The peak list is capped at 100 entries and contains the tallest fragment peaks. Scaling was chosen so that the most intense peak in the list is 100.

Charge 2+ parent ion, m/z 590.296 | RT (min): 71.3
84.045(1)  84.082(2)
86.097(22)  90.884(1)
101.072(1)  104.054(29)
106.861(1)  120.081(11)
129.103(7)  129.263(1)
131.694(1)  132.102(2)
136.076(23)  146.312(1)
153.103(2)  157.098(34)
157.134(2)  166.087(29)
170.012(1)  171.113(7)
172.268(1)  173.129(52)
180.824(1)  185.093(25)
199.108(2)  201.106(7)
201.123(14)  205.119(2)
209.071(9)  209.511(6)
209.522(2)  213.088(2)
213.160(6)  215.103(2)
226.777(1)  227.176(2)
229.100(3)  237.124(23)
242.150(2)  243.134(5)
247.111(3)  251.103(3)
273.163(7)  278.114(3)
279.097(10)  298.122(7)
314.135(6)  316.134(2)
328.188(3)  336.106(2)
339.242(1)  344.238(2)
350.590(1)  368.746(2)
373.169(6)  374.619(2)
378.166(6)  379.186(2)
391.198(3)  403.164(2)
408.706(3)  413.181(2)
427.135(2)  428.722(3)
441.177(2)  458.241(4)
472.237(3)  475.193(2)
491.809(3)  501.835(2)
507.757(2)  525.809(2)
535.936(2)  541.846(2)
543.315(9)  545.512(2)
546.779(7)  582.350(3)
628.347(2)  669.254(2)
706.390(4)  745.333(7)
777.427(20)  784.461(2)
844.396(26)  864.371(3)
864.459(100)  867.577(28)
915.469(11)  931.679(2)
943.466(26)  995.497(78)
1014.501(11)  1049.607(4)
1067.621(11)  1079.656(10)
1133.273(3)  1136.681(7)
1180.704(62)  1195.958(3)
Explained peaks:
imm M	104.054
imm F	120.081
a2	157.098
y1	166.087
int. VA	171.113
b2	185.093
int. PM-CO	201.106
int. PM	229.100
y2	237.124
b3-H2O	298.122
b3	316.134
b7++	373.169
b4	403.164
b9++	472.237
b10++	507.757
y10++	546.779
y6	706.390
b7	745.333
y7	777.427
b8	844.396
y8	864.459
a9	915.469
b9	943.466
y9	995.497
b10	1014.501
Putative peptide: SPMSADRVVAF (prob. 99%)
Modified residues: none; Calculated monoisotopic mass: 1178.5754 Da; Backbone bonds with an ion: 9 of 10; Measured neutral mass: 1178.577 Da

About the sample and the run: The sample was obtained from Homo sapiens. Recorded for this sample: material: lung tumor tissue; clinical group: non-small cell lung carcinoma; extract: MHC class I immunoprecipitation (W6/32), eluted peptides. No protease step here; the peptides were measured undigested. The instrument used was orbitrap.